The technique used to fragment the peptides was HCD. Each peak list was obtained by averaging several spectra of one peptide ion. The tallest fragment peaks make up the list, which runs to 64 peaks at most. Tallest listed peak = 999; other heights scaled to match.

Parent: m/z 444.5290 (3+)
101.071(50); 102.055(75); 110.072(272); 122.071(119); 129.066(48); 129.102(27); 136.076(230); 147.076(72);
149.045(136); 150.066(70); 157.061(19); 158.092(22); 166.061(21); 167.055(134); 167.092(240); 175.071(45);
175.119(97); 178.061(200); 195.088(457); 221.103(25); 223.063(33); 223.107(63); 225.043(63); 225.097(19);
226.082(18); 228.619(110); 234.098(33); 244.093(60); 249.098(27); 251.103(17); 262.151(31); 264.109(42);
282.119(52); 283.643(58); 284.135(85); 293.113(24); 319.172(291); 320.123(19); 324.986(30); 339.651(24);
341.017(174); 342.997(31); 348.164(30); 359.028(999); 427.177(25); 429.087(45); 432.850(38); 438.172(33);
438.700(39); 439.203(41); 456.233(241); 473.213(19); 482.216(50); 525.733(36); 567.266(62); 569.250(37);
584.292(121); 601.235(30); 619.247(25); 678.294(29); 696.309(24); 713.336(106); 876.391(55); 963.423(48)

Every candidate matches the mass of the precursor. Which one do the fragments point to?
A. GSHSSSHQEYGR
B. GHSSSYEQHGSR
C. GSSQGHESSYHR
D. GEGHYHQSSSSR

Answer: B

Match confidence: confident
Labelled peaks: [(101.071, "imm Q"), (102.055, "imm E"), (110.072, "imm H"), (136.076, "imm Y"), (147.076, "internal SS-CO"), (157.061, "internal SS-H2O"), (158.092, "y_1-NH3"), (167.092, "a_2"), (175.071, "internal SS"), (175.119, "y_1"), (195.088, "b_2"), (223.107, "internal SY-CO"), (225.097, "internal HS"), (228.619, "y_4(2+)"), (251.103, "internal SY"), (262.151, "y_2"), (264.109, "b_3-H2O"), (282.119, "b_3"), (283.643, "y_5-H2O(2+)"), (284.135, "y_5-NH3(2+)"), (293.113, "internal YE"), (319.172, "y_3"), (348.164, "y_6-H2O(2+)"), (438.172, "b_5-H2O"), (438.700, "y_7(2+)"), (439.203, "y_4-NH3"), (456.233, "y_4"), (473.213, "y_8-H2O(2+)"), (482.216, "y_8(2+)"), (525.733, "y_9(2+)"), (567.266, "y_5-NH3"), (569.250, "y_10(2+)"), (584.292, "y_5"), (601.235, "b_6-H2O"), (619.247, "b_6"), (696.309, "y_6-NH3"), (713.336, "y_6"), (876.391, "y_7"), (963.423, "y_8")]